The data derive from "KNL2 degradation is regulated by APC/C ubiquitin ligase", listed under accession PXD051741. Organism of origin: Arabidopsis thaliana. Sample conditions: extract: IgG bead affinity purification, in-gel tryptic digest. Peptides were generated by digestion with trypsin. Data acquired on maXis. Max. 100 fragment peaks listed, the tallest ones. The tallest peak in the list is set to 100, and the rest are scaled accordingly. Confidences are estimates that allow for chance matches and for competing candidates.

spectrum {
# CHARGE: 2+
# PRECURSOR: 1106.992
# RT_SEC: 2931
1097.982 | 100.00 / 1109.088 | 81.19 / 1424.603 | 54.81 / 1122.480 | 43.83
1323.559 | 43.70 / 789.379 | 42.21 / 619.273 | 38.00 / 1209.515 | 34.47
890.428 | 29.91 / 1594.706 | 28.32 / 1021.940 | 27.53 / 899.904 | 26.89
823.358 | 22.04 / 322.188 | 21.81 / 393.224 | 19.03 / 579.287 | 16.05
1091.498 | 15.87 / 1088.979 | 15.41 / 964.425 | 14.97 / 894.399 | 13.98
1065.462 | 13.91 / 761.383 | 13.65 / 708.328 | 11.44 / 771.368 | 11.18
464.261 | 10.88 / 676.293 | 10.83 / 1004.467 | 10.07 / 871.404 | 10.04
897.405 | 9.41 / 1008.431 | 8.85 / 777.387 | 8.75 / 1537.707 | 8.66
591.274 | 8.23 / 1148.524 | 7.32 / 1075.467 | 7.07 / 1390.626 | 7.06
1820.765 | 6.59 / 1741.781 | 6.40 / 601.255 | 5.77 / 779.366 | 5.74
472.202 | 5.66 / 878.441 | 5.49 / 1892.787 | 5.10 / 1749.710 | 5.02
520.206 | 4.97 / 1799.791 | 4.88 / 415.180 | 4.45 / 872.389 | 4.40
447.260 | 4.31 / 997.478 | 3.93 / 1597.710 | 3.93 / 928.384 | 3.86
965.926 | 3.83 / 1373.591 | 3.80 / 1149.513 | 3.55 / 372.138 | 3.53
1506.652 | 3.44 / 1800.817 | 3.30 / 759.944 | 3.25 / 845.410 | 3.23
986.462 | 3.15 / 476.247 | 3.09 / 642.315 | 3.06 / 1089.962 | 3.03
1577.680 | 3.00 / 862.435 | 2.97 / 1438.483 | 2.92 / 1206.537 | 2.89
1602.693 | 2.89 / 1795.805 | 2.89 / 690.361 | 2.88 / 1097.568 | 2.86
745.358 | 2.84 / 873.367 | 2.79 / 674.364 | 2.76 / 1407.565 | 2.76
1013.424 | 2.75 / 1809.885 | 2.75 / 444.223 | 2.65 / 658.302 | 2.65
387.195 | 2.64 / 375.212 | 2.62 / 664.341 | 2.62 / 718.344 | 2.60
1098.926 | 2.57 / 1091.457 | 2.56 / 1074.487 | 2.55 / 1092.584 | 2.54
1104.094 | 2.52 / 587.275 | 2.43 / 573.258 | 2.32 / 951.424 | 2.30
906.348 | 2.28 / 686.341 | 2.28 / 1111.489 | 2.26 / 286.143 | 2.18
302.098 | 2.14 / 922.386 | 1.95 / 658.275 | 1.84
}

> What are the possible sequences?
{"AVDEGFGLTNSGGNADEDAAFR": 0.99}

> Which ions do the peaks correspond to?
322.188 -> y2+ +FR; 393.224 -> y3+ +A; 464.261 -> y4+ +A; 579.287 -> y5+ +D; 708.328 -> y6+ +E; 823.358 -> y7+ +D; 894.399 -> y8+ +A; 1008.431 -> y9+ +N; 1065.462 -> y10+ +G; 1122.480 -> y11+ +G; 1209.515 -> y12+ +S; 1323.559 -> y13+ +N; 1424.603 -> y14+ +T; 1537.707 -> y15+ +L; 1594.706 -> y16+ +G; 1741.781 -> y17+ +F; 871.404 -> y17++; 899.904 -> y18++ +G; 964.425 -> y19++ +E; 1021.940 -> y20++ +D; 286.143 -> b3+ +AVD; 415.180 -> b4+ +E; 472.202 -> b5+ +G; 619.273 -> b6+ +F; 676.293 -> b7+ +G; 789.379 -> b8+ +L; 890.428 -> b9+ +T; 1004.467 -> b10+ +N; 1091.498 -> b11+ +S; 1148.524 -> b12+ +G; 1390.626 -> b15+ +GNA; 1749.710 -> b18+ +DED; 1820.765 -> b19+ +A; 375.212 -> y3-H2O+; 1407.565 -> y14-NH3+; 1577.680 -> y16-NH3+; 1013.424 -> y20-NH3++; 601.255 -> b6-H2O+; 658.275 -> b7-H2O+; 771.368 -> b8-H2O+; 986.462 -> b10-H2O+; 1074.487 -> b11-NH3+; 1373.591 -> b15-NH3+; 591.274 -> a6+; 761.383 -> a8+; 862.435 -> a9+; 1097.982 -> precursor-H2O++; 302.098 -> int(DEG)

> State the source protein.
Eukaryotic translation initiation factor 3 subunit D (At5g44320, Q9FKV6), residues 86 to 107 (other genes whose proteins hold it: 1).